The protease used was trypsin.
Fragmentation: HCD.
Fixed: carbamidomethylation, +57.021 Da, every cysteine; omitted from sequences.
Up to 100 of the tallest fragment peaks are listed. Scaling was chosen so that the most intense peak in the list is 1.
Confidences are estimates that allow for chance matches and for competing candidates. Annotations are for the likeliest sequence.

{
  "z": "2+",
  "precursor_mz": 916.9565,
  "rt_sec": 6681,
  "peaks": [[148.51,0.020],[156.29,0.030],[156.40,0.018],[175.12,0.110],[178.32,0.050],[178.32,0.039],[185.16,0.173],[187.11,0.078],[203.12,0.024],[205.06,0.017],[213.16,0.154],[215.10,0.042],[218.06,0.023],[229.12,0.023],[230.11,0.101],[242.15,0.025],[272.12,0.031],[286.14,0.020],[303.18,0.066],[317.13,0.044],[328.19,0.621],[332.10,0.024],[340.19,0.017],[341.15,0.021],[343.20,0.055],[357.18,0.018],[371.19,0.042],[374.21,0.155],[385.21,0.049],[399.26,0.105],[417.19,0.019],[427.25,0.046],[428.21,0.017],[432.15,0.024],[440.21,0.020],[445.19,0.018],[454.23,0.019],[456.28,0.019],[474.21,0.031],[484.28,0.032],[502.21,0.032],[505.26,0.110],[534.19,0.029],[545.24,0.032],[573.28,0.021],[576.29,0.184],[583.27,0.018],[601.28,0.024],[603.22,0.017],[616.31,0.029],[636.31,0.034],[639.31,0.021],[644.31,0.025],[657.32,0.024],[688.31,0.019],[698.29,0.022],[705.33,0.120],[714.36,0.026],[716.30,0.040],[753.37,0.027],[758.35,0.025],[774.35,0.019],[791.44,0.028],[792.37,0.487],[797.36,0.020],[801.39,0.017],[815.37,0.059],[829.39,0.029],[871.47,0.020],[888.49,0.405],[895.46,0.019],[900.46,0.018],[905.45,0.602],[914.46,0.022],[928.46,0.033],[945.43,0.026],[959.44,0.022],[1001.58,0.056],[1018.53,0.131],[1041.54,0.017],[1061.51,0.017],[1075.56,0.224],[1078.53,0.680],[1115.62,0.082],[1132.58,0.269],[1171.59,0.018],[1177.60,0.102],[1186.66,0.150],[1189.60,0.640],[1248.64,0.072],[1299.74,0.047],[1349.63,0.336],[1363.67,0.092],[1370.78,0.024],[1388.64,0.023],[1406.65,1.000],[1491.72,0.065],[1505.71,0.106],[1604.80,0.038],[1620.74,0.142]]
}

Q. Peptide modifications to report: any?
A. No reportable modification.

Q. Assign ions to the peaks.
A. 175.12 = y1, 303.18 = y2, 374.21 = y3, 505.26 = y4, 576.29 = y5, 705.33 = y6, 792.37 = y7, 905.45 = y8, 1018.53 = y9, 1075.56 = y10, 1132.58 = y11, 1189.60 = y12, 1349.63 = y13, 1406.65 = y14, 1505.71 = y15, 753.37 = y15^2, 1620.74 = y16, 213.16 = b2, 328.19 = b3, 427.25 = b4, 484.28 = b5, 644.31 = b6, 758.35 = b8, 815.37 = b9, 928.46 = b10, 1041.54 = b11, 688.31 = y6-NH3, 774.35 = y7-H2O, 1171.59 = y12-H2O, 1388.64 = y14-H2O, 797.36 = b9-H2O, 185.16 = a2, 399.26 = a4, 456.28 = a5, 616.31 = a6, 900.46 = a10, 187.11 = internal DV-CO, 215.10 = internal DV, 218.06 = internal GC, 229.12 = internal LD, 272.12 = internal DVG, 317.13 = internal VGC, 332.10 = internal GCGG, 385.21 = internal LDVG, 432.15 = internal DVGC

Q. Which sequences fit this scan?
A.
#1 VLDVGCGGGILSEAMAQR | 0.99